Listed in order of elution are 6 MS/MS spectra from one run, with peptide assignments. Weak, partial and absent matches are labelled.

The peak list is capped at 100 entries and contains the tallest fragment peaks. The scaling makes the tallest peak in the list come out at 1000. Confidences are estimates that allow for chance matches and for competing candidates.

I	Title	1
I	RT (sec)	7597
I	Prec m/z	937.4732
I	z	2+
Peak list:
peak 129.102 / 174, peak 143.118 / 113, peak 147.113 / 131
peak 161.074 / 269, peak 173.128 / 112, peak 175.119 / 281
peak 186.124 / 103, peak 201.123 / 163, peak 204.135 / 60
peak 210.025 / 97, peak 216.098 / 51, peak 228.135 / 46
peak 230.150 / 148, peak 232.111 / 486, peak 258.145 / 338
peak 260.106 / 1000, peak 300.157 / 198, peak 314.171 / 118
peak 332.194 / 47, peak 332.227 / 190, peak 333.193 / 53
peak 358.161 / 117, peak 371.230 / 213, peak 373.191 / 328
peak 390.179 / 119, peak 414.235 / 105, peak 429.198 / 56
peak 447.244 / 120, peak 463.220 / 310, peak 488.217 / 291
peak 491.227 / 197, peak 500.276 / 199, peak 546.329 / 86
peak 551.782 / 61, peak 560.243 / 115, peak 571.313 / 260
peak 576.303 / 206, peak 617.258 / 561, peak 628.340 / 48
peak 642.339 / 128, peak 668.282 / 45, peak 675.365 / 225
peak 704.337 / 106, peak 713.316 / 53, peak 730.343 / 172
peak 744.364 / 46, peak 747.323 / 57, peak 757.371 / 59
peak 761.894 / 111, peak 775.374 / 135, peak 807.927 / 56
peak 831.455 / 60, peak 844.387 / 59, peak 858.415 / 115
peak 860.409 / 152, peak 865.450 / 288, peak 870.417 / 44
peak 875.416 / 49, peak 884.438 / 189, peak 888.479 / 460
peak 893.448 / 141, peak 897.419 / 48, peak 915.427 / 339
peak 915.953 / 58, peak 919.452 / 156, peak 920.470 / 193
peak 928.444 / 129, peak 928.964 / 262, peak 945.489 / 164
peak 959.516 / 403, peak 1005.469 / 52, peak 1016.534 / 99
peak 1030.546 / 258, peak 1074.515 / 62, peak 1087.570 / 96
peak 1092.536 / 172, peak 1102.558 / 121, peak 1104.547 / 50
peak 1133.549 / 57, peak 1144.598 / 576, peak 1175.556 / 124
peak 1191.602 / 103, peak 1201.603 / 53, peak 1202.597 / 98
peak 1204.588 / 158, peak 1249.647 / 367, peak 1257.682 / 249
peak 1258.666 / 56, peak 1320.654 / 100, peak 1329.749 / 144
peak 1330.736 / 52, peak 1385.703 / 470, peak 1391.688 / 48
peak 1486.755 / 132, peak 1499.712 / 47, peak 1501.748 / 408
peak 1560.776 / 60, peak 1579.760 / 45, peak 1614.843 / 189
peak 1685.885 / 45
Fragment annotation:
ion	m/z
y1 +K	147.113
y3 +GK	332.227
y5 +VD	546.329
y6 +E	675.365
y8 +GV	831.455
y9 +G	888.479
y10 +A	959.516
y11 +A	1030.546
y12 +N	1144.598
y13 +I	1257.682
y15 +DE	1501.748
y16 +I	1614.843
y16 2+	807.927
y17 +A	1685.885
b2 +(cam)-MA	260.106
b3 +I	373.191
b4 +D	488.217
b5 +E	617.258
b6 +I	730.343
b7 +N	844.387
b8 +A	915.427
y1-H2O	129.102
b8-H2O	897.419
a1	161.074
a2	232.111
p-NH3 2+	928.964
int GK	186.124
int IN	228.135
int AID	300.157
int IDE	358.161
int AIDE	429.198
Candidate sequences:
1) (cam)-MAIDEINAAGGVEVDGKK	70%
2) M(cam)AIDEINAAGGVEVDGKK	15%

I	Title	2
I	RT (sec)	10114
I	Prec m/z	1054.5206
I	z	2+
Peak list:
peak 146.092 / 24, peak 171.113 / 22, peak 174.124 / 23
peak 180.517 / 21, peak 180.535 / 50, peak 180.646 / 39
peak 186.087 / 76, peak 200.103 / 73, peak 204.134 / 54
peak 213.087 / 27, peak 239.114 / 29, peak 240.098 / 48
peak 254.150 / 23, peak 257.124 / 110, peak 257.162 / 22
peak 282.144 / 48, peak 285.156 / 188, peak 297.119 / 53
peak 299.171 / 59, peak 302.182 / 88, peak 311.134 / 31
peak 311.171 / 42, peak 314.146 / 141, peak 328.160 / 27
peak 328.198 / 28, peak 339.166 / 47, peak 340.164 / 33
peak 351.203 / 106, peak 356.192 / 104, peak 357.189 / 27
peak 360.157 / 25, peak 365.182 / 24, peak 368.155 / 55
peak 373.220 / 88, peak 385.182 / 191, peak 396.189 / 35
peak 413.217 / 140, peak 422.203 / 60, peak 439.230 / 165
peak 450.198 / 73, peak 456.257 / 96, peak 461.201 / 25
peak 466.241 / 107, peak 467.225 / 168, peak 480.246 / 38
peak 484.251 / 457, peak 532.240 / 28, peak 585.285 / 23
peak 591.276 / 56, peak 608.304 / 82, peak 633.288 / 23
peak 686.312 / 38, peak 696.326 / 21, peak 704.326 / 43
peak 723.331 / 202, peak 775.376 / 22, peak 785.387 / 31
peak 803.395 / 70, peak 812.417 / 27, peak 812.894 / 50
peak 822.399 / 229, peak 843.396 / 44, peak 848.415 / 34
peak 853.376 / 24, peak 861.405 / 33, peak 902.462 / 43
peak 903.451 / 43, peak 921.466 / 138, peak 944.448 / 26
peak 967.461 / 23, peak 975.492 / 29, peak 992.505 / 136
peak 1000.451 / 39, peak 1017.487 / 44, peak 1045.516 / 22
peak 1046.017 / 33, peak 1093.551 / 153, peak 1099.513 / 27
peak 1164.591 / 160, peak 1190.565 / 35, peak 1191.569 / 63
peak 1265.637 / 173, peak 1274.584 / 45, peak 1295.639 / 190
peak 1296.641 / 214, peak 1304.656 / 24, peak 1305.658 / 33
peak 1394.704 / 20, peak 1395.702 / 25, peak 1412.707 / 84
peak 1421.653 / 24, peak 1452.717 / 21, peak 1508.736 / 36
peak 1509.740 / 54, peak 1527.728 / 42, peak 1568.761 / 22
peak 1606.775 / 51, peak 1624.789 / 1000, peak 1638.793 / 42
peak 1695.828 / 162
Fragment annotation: no assignments
Candidate sequences: unidentified

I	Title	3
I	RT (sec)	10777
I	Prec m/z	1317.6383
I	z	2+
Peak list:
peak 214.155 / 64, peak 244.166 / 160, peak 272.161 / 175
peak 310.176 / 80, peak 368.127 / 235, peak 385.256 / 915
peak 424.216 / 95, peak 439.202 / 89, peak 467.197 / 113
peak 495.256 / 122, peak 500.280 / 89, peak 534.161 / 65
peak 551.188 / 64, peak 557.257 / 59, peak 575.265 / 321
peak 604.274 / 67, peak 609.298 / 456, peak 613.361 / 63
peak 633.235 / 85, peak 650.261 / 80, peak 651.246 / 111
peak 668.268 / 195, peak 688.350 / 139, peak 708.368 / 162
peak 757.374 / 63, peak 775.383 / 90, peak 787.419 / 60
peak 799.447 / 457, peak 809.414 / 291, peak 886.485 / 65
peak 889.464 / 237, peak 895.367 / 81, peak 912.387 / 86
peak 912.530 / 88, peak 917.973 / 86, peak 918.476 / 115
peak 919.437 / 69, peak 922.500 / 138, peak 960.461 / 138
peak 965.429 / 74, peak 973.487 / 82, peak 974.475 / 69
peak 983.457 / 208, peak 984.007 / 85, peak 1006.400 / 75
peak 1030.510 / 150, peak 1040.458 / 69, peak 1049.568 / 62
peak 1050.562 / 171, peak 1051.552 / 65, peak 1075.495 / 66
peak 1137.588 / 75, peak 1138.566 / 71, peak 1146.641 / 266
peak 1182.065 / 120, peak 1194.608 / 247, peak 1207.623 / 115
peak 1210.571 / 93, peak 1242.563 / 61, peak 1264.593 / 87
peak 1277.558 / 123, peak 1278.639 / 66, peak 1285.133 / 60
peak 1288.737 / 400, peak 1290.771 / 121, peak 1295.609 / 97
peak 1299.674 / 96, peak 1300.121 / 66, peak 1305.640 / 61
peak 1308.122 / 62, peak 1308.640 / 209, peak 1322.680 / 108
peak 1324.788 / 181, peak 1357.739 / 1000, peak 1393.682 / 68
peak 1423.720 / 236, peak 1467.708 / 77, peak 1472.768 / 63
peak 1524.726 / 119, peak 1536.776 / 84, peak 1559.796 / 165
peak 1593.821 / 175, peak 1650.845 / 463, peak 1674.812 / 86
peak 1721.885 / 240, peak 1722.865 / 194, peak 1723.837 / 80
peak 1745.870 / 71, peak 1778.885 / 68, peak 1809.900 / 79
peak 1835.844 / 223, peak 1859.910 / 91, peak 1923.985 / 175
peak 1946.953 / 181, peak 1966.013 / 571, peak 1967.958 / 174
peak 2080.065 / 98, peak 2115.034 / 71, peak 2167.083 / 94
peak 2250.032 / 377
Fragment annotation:
ion	m/z
y3 +PIR	385.256
y4 +D	500.280
y5 +L	613.361
y6 +W	799.447
y7 +I	912.530
y9 +PH	1146.641
y11 +PN	1357.739
y12 +D	1472.768
y13 +S	1559.796
y14 +D	1674.812
y15 +A	1745.870
y16 +N	1859.910
y17 +S	1946.953
y18 2+ +I	1030.510
y20 2+ +TD	1138.566
y21 2+ +S	1182.065
b2 +(cam)-TI	272.161
b5 +STD	575.265
b6 +I	688.350
b7 +S	775.383
b9 +NA	960.461
b10 +D	1075.495
b12 +SD	1277.558
b17	1835.844
b20 +WLD	2250.032
b5-H2O	557.257
b7-H2O	757.374
a2	244.166
p-H2O 2+	1308.640
Candidate sequences:
1) (cam)-TISTDISNADSDPNPHIWLDPIR	35%

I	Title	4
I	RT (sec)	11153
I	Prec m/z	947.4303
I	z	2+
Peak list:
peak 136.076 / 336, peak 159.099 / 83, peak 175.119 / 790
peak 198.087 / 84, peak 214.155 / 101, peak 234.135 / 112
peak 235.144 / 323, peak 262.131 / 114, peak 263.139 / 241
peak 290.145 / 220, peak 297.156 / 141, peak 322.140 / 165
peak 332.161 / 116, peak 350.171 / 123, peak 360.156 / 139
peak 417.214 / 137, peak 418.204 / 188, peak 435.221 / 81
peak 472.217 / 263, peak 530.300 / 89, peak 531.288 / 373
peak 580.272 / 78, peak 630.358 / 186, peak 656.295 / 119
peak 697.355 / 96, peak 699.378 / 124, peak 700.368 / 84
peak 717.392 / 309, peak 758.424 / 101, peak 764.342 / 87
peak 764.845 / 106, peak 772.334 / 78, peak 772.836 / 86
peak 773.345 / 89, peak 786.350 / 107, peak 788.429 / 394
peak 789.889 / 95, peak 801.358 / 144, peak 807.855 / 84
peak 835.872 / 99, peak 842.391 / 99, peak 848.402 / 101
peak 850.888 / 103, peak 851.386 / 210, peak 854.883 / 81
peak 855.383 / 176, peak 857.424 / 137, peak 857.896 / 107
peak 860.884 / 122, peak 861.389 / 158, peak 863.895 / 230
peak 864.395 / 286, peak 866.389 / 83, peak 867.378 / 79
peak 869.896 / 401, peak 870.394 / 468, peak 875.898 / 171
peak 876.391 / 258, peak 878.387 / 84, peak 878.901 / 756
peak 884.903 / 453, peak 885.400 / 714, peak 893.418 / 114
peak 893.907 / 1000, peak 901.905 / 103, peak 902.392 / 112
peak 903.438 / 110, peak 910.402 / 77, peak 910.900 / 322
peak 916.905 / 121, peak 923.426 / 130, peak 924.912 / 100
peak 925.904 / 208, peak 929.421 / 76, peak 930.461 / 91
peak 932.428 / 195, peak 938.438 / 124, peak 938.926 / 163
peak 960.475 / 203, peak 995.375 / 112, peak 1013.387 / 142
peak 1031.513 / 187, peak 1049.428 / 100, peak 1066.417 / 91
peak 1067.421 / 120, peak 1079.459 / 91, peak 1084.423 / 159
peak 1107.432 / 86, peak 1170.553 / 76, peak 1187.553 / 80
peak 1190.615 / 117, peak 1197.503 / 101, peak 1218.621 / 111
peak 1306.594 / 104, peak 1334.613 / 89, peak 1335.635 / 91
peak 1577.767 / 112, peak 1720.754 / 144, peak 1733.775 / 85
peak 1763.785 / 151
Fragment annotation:
ion	m/z
y1 +R	175.119
y2 +D	290.145
y3 +Q	418.204
y4 +L	531.288
y5 +V	630.358
y6 +S	717.392
y7 +A	788.429
y9 +GD(fe)	1013.387
y10 +A	1084.423
y11 +L	1197.503
b2 +YV	263.139
b3 +S	350.171
b6 +YAL	697.355
y6-H2O	699.378
y6-NH3	700.368
y9-H2O	995.375
y10-H2O	1066.417
y14-NH3 2+	764.342
y15-NH3 2+	807.855
b3-H2O	332.161
a2	235.144
p-NH3 2+	938.926
int SYA	322.140
int SYAL	435.221
immonium Y	136.076
y14-NH3 2+ isotope	764.845
y10-H2O isotope	1067.421
Candidate sequences:
1) YVSYALLAGDASVLQDR + an iron(III) ion in place of three protons (+52.911 Da) (site open)	90%

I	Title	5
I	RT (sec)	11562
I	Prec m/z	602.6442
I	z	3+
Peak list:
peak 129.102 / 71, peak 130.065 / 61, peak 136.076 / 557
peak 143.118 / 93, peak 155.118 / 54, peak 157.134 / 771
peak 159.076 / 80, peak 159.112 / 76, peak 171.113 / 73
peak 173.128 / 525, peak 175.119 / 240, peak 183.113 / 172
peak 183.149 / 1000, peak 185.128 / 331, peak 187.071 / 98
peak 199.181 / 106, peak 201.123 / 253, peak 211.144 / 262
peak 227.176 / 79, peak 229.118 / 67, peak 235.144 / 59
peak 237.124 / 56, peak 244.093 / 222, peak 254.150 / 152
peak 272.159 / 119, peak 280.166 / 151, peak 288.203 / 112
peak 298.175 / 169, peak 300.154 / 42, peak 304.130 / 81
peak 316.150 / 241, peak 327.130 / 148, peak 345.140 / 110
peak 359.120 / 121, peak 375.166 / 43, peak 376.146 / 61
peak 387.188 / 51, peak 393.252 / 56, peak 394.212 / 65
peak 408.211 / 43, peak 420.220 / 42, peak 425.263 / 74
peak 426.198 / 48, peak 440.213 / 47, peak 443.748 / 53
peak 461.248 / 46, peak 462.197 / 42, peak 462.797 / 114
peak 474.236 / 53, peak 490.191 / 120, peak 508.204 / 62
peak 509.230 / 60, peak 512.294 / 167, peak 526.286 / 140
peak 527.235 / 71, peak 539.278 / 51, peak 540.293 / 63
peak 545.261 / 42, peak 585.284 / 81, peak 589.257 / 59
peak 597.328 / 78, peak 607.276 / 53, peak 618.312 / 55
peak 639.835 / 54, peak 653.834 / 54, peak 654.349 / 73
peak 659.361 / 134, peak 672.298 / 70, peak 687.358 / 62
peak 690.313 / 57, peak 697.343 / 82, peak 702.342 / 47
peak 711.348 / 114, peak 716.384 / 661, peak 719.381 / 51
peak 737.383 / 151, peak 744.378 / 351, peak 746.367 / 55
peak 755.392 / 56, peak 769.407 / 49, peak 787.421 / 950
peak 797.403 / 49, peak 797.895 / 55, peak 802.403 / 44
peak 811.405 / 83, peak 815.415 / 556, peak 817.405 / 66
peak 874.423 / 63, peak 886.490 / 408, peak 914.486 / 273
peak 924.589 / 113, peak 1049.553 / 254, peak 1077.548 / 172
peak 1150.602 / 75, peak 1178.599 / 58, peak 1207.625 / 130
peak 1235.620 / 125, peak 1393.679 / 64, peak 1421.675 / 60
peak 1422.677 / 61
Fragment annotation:
ion	m/z
y1 +R	175.119
y2 +L	288.203
y3 +H	425.263
y4 +S	512.294
y5 +F	659.361
y6 +G	716.384
y7 +A	787.421
y7 2+	394.212
y8 +V	886.490
y8 2+	443.748
y9 +Y	1049.553
y10 +T(fo)	1178.599
y11 +G	1235.620
y11 2+	618.312
y12 2+ +A	653.834
y13 +D	1421.675
y13 2+	711.348
y15 2+ +SI	811.405
b2 +AL	185.128
b3 +S	272.159
y7-H2O	769.407
y13-H2O 2+	702.342
y15-H2O 2+	802.403
b3-H2O	254.150
a2	157.134
int DAG	244.093
int IDA	300.154
int SID	316.150
int SIDA	387.188
immonium Y	136.076
y13 isotope	1422.677
Candidate sequences:
1) ALSIDAGT(fo)YVAGFSHLR	60%
2) ALSIDAGTYVAGFS(fo)HLR	10%

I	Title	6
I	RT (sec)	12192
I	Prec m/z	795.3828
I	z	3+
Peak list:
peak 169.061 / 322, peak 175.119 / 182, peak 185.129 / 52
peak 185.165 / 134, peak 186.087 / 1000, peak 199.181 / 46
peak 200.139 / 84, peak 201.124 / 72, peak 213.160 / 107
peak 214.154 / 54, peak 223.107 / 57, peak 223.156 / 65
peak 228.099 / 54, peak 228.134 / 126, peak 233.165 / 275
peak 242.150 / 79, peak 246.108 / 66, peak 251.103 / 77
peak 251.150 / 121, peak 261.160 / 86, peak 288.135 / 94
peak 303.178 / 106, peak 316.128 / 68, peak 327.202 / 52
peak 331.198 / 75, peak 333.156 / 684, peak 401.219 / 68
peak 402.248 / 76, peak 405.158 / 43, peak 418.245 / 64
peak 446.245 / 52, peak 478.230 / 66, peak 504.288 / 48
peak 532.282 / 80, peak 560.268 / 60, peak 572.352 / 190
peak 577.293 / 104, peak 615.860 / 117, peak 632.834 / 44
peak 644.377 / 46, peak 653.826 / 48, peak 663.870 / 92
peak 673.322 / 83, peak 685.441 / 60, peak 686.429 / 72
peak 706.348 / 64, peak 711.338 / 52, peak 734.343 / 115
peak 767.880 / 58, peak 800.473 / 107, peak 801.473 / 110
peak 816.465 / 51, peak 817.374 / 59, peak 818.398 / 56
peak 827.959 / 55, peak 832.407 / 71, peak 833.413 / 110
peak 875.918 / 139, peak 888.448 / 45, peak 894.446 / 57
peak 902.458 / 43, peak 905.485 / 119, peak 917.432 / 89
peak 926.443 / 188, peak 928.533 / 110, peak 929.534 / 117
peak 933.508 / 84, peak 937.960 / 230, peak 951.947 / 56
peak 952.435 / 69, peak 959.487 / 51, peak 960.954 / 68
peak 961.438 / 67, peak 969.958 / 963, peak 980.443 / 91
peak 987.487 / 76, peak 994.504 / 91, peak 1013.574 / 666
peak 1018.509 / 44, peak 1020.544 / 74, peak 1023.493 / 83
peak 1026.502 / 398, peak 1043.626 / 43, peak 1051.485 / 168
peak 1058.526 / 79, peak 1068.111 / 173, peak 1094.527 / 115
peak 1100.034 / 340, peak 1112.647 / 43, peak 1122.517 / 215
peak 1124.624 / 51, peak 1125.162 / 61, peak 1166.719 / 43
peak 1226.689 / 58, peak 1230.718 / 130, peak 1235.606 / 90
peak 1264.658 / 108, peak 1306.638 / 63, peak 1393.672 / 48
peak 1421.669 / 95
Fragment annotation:
ion	m/z
y1 +R	175.119
y4 +SNK	504.288
y6 +S(fo)D	734.343
y7 +V	833.413
y8 +M(ox)	980.443
y9 +A	1051.485
y10 +A	1122.517
y11 +L	1235.606
y12 +A	1306.638
y12 2+	653.826
y13 +D	1421.669
y13 2+	711.338
y14 2+ +I	767.880
y15 2+ +E	832.407
y16 2+ +S	875.918
y17 2+ +T	926.443
y18 2+ +S	969.958
y19 2+ +I	1026.502
y20 2+ +F	1100.034
b2 +GQ	186.087
b3 +F	333.156
y9-CH4SO	987.487
y10-CH4SO	1058.526
y17-CH4SO 2+	894.446
y17-H2O 2+	917.432
y18-CH4SO 2+	937.960
y18-H2O 2+	960.954
y18-NH3 2+	961.438
y19-CH4SO 2+	994.504
b2-NH3	169.061
b3-NH3	316.128
int AL	185.129
int IS	201.124
int FI-CO	233.165
int FI	261.160
int ALAA	327.202
Candidate sequences:
1) GQFISTSEIDALAAM(ox)VS(fo)DSNKR	45%
2) GQFISTSEIDALAAM(ox)VSDS(fo)NKR	40%

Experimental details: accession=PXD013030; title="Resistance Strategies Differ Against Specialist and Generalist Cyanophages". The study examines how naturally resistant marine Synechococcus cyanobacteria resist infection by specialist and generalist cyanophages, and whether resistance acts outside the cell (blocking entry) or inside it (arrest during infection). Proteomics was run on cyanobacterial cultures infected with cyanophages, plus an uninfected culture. The sample: organism: Synechococcus; treatment: cyanophage infection. Peptides were generated by digestion with trypsin. Precursors were fragmented using HCD; instrument: Q Exactive.